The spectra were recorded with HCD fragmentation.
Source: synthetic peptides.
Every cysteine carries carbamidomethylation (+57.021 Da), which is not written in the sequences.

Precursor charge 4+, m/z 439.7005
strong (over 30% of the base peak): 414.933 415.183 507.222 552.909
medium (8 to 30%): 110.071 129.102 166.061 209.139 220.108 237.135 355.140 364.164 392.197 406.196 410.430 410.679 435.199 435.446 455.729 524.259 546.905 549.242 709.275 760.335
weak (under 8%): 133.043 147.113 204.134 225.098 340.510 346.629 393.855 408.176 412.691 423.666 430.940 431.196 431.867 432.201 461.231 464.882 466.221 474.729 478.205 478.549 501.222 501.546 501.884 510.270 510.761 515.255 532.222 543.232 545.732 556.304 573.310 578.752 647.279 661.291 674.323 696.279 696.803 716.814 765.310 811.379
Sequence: VHSGERPFHCNACGK
Confidence in the match: confident, 99%
Formula: C72H110N26O22S2; Theoretical neutral mass: 1754.7729 Da; Precursor mass error: -0.0 ppm; Intensity explained: 72%; Backbone bonds with an ion: 11 of 14; Measured neutral mass: 1754.773 Da; Order not shown by the fragments: G4-R6, P7-F8
Marked peaks:
507.222	y13 3+
414.933	y14 4+
415.183	y14 4+ M+1
552.909	y14 3+
435.199	y4
435.446	p-NH3 4+
237.135	b2
110.071	imm(H)
709.275	y6
355.140	y6 2+
549.242	y5
760.335	y13 2+
455.729	b8 2+
524.259	b9 2+
129.102	y1-H2O
364.164	y3
209.139	a2
133.043	imm(C(cam))
204.134	y2
716.814	y12 2+
545.732	y9 2+
661.291	b11 2+
147.113	y1
464.882	b12 3+
346.629	y6-NH3 2+
532.222	y5-NH3
423.666	y7 2+
225.098	internal HS
515.255	b9-H2O 2+